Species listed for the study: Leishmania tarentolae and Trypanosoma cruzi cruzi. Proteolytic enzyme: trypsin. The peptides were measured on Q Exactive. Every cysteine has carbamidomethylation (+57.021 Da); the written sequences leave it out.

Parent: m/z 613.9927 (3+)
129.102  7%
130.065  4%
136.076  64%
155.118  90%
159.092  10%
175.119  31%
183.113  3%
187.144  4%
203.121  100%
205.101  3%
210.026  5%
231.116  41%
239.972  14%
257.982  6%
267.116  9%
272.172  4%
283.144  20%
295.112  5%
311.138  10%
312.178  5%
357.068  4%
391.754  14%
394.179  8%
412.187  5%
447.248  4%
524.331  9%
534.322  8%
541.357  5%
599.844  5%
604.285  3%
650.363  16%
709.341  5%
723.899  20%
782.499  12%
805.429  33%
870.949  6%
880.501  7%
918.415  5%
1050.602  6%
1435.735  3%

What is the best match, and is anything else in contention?
VMYFTMGIDQLPLRR (prob. 99%)

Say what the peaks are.
175.119 y1, 541.357 y4, 782.499 y6, 391.754 y6++, 534.322 y9++, 599.844 y10++, 650.363 y11++, 723.899 y12++, 805.429 y13++, 870.949 y14++, 231.116 b2, 394.179 b3, 524.331 y4-NH3, 880.501 y7-NH3, 1050.602 y9-NH3, 203.121 a2, 267.116 int. MY-CO, 283.144 int. YF-CO, 295.112 int. MY, 311.138 int. YF, 412.187 int. YFT, 136.076 immonium Y

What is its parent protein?
Uncharacterized protein (LtaPh_2211700, A0A640KGL0, Leishmania tarentolae), residues 43 to 57.

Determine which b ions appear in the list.
b2 and b3.